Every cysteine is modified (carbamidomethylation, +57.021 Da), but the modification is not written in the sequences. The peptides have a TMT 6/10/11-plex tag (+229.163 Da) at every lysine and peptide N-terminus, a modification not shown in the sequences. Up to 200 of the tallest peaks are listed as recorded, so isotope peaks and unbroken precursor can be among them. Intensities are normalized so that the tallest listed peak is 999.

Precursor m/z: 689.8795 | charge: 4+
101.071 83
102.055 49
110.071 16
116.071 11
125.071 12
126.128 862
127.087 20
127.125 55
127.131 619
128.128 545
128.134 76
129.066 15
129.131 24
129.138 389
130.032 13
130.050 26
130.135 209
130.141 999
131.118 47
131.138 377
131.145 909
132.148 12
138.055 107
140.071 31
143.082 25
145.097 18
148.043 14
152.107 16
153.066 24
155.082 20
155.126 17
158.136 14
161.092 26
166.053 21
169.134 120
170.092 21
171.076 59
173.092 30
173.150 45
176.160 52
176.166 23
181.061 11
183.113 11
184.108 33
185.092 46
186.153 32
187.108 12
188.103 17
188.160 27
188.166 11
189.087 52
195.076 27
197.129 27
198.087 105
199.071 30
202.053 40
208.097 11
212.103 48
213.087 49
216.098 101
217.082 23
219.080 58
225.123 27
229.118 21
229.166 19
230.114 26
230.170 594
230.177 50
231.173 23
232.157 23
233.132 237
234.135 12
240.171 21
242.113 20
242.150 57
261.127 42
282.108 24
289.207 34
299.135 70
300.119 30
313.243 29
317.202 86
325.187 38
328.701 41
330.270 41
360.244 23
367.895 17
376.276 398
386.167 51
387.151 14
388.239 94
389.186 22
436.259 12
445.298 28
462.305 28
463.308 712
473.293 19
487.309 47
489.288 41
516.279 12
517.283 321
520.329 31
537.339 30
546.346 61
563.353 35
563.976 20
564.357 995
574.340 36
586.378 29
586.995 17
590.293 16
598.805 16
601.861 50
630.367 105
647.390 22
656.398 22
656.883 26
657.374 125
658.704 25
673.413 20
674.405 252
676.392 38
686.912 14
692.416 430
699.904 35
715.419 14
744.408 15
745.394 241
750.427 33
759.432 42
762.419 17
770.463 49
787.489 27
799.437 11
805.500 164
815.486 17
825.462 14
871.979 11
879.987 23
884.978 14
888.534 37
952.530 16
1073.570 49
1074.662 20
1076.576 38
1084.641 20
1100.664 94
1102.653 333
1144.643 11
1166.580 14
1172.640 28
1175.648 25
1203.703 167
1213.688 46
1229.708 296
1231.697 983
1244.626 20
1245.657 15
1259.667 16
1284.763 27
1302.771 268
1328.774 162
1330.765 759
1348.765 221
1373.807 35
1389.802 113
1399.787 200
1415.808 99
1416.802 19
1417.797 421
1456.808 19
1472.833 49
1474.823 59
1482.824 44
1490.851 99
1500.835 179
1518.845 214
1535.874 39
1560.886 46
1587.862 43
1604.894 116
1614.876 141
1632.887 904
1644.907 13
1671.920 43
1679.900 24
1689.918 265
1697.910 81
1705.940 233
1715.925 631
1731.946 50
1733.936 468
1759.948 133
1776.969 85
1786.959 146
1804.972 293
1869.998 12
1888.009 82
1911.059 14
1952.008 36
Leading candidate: SAELN[Deamidated]KEVSTNTAM[Oxidation]IQTSK (99%)
Modified residues: deamidation on N5 and oxidation on M14
Chemical formula: C108[13C]12H205N26[15N]3O41S
Calculated monoisotopic mass: 2755.4882 Da
Precursor error: +0.2 ppm
Measured neutral mass: 2755.489 Da
Stretches of unproven order: none
Identified fragments: imm. Q at 101.071, imm. E at 102.055, tag reporter at 126.128, tag reporter at 127.125, tag reporter at 127.131, tag reporter at 128.128, tag reporter at 128.134, tag reporter at 129.131, tag reporter at 129.138, tag reporter at 130.135, tag reporter at 130.141, tag reporter at 131.138, tag reporter at 131.145, tag reporter 13C at 132.148, TA-CO internal at 145.097, TA-H2O internal at 155.082, ST-CO internal at 161.092, ST-H2O internal at 171.076, TA internal at 173.092, VS internal at 187.108, TN-CO internal at 188.103, ST internal at 189.087, TN-H2O internal at 198.087, QT-H2O internal at 212.103, TN internal at 216.098, AM[Oxidation] internal at 219.080, LN[Deamidated] internal at 229.118, QT internal at 230.114, tag ion at 230.170, tag ion 13C at 231.173, y2++ at 232.157, M[Oxidation]I-CO internal at 233.132, M[Oxidation]I-CO internal 13C at 234.135, IQ internal at 242.150, M[Oxidation]I internal at 261.127, a1 at 289.207, b1 at 317.202, a2 at 360.244, y1 at 376.276, b2 at 388.239, M[Oxidation]IQ internal at 389.186, y2-H2O at 445.298, y2 at 463.308, N[Deamidated]K internal at 473.293, KE internal at 487.309, a3 at 489.288, b3 at 517.283, y3-H2O at 546.346, y3 at 564.357, LN[Deamidated]K internal at 586.378, b4 at 630.367, b8-H2O++ at 656.883, b8-NH3++ at 657.374, KEVS internal at 673.413, y4-H2O at 674.405, y4 at 692.416, ELN[Deamidated]K internal at 715.419, b5 at 745.394, y5-H2O at 787.489, y5 at 805.500, y6-CH4SO at 888.534, y6 at 952.530, a6 at 1074.662, b6-H2O at 1084.641, b6 at 1102.653, a7 at 1203.703, b7-H2O at 1213.688, b7 at 1231.697, a8 at 1302.771, b8 at 1330.765, a9 at 1389.802, b9-H2O at 1399.787, b9 at 1417.797, a10 at 1490.851, b10-H2O at 1500.835, b10 at 1518.845, a11 at 1604.894, b11-H2O at 1614.876, b11 at 1632.887, a12 at 1705.940, b12-H2O at 1715.925, b12 at 1733.936, a13 at 1776.969, b13-H2O at 1786.959, b13 at 1804.972, b14-CH4SO at 1888.009, b14 at 1952.008

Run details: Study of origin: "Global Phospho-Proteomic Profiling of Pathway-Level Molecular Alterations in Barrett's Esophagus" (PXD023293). Sample: Homo sapiens. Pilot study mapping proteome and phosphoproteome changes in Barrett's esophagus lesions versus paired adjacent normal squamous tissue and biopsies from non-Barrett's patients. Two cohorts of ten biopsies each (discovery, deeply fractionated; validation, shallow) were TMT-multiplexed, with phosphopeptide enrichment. The sample: material: esophageal biopsy; multiplexed: Barrett's esophagus, paired adjacent normal and non-Barrett's control biopsies. Cleaved with trypsin. Instrument of acquisition: Q Exactive HF-X. Charge deconvolution was applied to those fragments whose charge was readable.